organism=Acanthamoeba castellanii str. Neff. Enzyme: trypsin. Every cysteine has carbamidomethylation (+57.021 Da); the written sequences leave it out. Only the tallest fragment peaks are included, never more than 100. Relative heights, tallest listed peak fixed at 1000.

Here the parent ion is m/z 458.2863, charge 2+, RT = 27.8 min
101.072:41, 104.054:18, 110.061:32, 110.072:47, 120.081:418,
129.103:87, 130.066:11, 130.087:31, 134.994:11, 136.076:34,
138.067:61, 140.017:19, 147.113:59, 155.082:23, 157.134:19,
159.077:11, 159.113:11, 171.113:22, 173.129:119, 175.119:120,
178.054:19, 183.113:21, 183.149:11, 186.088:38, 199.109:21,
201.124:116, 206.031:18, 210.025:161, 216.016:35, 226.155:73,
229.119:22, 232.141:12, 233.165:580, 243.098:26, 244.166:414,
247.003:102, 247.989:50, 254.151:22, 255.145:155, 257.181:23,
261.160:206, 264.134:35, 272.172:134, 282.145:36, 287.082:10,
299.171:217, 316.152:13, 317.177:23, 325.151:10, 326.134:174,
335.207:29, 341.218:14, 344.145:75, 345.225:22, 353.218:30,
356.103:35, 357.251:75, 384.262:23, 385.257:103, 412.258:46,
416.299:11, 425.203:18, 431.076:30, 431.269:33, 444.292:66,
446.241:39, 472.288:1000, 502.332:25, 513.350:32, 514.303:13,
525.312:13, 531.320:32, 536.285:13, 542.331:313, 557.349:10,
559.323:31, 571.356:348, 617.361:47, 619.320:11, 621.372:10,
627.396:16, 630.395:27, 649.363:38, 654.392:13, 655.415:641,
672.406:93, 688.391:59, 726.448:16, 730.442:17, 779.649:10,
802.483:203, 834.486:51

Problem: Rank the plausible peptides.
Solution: LFIGQLPK (0.99)

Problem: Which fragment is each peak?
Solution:
y1	147.113
y2	244.166
y3	357.251
y5	542.331
y6	655.415
y7	802.483
b2	261.160
b4	431.269
b5	559.323
b6	672.406
y1-H2O	129.103
y1-NH3	130.087
y2-H2O	226.155
b6-H2O	654.392
a2	233.165
IG internal	171.113
GQ internal	186.088
IGQ internal	299.171
IGQL internal	412.258
FIGQ internal	446.241
imm(Q)	101.072
imm(F)	120.081

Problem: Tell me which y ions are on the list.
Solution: y1, y2, y3, y5, y6 and y7.

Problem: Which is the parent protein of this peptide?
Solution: RNA recognition motif domain containing protein (ACA1_322080, L8GMC2), residues 106 to 113.

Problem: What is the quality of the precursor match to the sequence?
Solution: theoretical_mz=458.2867; error=-1.0 ppm.

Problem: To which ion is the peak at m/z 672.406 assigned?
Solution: m/z 672.406 is labelled b6, which refers to the first 6 residues (LFIGQL), charge 1+.